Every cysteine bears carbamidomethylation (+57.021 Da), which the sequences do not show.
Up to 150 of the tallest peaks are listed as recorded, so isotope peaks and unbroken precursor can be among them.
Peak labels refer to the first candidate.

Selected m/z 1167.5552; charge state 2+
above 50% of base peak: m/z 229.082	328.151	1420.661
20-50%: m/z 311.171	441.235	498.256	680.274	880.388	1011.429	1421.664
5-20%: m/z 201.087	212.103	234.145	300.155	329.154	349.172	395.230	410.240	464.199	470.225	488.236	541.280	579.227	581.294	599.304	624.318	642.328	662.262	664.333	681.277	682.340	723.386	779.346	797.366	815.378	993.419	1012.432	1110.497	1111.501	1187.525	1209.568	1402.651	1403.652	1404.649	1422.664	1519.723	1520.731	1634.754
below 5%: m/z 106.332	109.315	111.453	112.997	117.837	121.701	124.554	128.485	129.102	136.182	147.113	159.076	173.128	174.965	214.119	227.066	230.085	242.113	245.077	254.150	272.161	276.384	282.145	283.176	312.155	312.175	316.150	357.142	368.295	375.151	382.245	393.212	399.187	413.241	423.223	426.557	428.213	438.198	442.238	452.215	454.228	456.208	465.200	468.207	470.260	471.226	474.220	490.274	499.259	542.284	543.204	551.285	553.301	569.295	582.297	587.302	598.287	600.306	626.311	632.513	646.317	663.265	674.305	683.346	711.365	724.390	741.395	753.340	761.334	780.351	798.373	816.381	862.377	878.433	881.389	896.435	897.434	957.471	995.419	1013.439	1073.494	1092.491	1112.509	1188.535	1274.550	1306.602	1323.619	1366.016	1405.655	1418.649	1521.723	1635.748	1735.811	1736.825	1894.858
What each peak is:
* 147.113 = y1
* 234.145 = y2
* 349.172 = y3
* 464.199 = y4
* 579.227 = y5
* 680.274 = y6
* 779.346 = y7
* 880.388 = y8
* 1011.429 = y9
* 1110.497 = y10
* 1209.568 = y11
* 1323.619 = y12
* 1420.661 = y13
* 1519.723 = y14
* 1634.754 = y15
* 1735.811 = y16
* 229.082 = b2
* 328.151 = b3
* 441.235 = b4
* 498.256 = b5
* 599.304 = b6
* 815.378 = b8
* 129.102 = y1-H2O
* 662.262 = y6-H2O
* 761.334 = y7-H2O
* 862.377 = y8-H2O
* 993.419 = y9-H2O
* 1092.491 = y10-H2O
* 1402.651 = y13-H2O
* 423.223 = b4-H2O
* 581.294 = b6-H2O
* 682.340 = b7-H2O
* 797.366 = b8-H2O
* 896.435 = b9-H2O
* 201.087 = a2
* 300.155 = a3
* 413.241 = a4
* 470.260 = a5
* 159.076 = int. GT
* 212.103 = int. PN
* 214.119 = int. NV
* 254.150 = int. LGT-H2O
* 272.161 = int. LGT
* 311.171 = int. VPN
* 312.155 = int. DVP
* 316.150 = int. TDV
* 375.151 = int. GTTD
* 410.240 = int. VPNV
* 541.280 = int. PNVVM
* 642.328 = int. PNVVMT
* 230.085 = b2 isotope
* 312.175 = int. VPN isotope
* 329.154 = b3 isotope
* 442.238 = b4 isotope
* 465.200 = y4 isotope
* 499.259 = b5 isotope
* 542.284 = int. PNVVM isotope
* 582.297 = b6-H2O isotope
* 600.306 = b6 isotope
* 663.265 = y6-H2O isotope
* 681.277 = y6 isotope
* 683.346 = b7-H2O isotope
* 780.351 = y7 isotope
* 798.373 = b8-H2O isotope
* 816.381 = b8 isotope
* 881.389 = y8 isotope
* 897.434 = b9-H2O isotope
* 1012.432 = y9 isotope
* 1013.439 = y9 2nd isotope
* 1111.501 = y10 isotope
* 1112.509 = y10 2nd isotope
* 1403.652 = y13-H2O isotope
* 1404.649 = y13-H2O 2nd isotope
* 1405.655 = y13-H2O 3rd isotope
* 1421.664 = y13 isotope
* 1422.664 = y13 2nd isotope
* 1520.731 = y14 isotope
* 1521.723 = y14 2nd isotope
* 1635.748 = y15 isotope
* 1736.825 = y16 isotope
Likeliest peptide: [Delta:H(2)C(2)]-SDVLGTTDVPNVVMTVTDDDSK (90%)
Monoisotopic mass: 2333.0944 Da | Share of listed intensity explained: 80% | Bonds covered: 20 of 21 | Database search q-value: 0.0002

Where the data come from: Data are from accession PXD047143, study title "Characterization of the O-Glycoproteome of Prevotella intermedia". The biological source of the sample is Prevotella intermedia ATCC 25611 = DSM 20706. Experimental condition: strain: ATCC 25611. Digestion was done with trypsin. What were the spectra measured on? Orbitrap Fusion Lumos.